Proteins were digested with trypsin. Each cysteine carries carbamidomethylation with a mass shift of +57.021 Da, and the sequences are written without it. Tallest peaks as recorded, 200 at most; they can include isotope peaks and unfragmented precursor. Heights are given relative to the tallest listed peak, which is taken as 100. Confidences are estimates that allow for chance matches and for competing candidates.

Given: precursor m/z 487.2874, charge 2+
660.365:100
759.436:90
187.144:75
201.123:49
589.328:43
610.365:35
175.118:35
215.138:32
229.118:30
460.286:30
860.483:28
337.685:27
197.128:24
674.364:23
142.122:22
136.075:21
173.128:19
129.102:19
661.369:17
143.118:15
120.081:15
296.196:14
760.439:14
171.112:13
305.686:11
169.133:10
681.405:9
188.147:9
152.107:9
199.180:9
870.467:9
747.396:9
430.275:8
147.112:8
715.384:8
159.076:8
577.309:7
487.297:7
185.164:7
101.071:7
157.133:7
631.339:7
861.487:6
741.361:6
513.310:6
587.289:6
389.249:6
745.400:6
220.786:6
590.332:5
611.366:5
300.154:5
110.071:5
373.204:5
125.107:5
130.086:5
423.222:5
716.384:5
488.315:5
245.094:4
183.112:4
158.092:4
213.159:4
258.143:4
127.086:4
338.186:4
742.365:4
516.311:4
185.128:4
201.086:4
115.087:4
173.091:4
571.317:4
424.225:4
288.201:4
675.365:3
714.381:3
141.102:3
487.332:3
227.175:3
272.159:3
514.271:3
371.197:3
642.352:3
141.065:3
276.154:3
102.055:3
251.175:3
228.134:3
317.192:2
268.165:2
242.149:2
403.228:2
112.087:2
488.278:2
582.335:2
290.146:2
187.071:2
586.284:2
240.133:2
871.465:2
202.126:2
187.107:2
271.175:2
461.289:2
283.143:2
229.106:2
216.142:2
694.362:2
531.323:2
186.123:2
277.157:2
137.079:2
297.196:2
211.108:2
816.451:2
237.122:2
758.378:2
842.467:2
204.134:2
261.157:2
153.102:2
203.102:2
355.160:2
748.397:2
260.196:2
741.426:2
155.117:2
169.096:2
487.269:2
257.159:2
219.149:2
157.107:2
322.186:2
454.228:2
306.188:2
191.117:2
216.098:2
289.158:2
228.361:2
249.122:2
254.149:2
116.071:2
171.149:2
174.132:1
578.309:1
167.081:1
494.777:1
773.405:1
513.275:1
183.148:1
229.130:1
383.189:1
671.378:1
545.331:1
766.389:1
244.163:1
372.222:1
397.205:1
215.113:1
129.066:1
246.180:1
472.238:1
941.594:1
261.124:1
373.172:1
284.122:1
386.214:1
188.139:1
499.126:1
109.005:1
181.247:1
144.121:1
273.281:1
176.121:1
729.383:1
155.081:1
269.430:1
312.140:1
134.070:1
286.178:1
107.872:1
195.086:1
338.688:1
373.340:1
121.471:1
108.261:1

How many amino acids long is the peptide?
9 residues long.

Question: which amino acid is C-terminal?
That is arginine (R).

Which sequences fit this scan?
LTVAQ(deam)ATIR
Conf.: 99%

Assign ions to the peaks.
175.118	y1
288.201	y2
389.249	y3
460.286	y4
589.328	y5
660.365	y6
759.436	y7
860.483	y8
215.138	b2
157.107	y1-H2O
158.092	y1-NH3
271.175	y2-NH3
372.222	y3-NH3
571.317	y5-H2O
642.352	y6-H2O
741.426	y7-H2O
842.467	y8-H2O
197.128	b2-H2O
296.196	b3-H2O
187.144	a2
143.118	internal-VA-CO
155.081	internal-AT-H2O
171.112	internal-VA
173.091	internal-AT
173.128	internal-TV-CO
183.112	internal-TV-H2O
201.086	internal-AQ(deam)
201.123	internal-TV
254.149	internal-TVA-H2O
268.165	internal-ATI-H2O
272.159	internal-TVA
286.178	internal-ATI
300.154	internal-VAQ(deam)
373.172	internal-AQ(deam)AT
112.087	imm R-NH3
144.121	internal-VA-CO isotope
174.132	internal-TV-CO isotope
176.121	y1 isotope
188.147	a2 isotope
202.126	internal-TV isotope
216.142	b2 isotope
461.289	y4 isotope
590.332	y5 isotope
661.369	y6 isotope
760.439	y7 isotope
861.487	y8 isotope

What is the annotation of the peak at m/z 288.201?
At m/z 288.201: y2, corresponding to the last 2 residues (IR), charge 1+.

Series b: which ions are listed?
b2.

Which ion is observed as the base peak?
What appears at m/z 660.365 is y6, namely the last 6 residues (AQATIR), charge 1+.

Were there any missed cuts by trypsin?
None.